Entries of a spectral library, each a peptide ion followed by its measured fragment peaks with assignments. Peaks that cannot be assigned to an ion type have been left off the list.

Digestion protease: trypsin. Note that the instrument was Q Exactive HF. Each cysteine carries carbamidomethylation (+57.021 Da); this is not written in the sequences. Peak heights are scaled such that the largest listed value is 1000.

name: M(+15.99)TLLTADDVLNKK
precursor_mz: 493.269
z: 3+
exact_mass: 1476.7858
peak_mz: [129.102,130.086,147.112,249.090,389.251,502.343,716.434,831.459,1003.530]
abundance: [1000,230,457,202,173,250,130,172,187]
ann: ["y1-H2O","y1-NH3","y1","b2","y3","y4","y6","y7","y9"]
Est. probability: 99%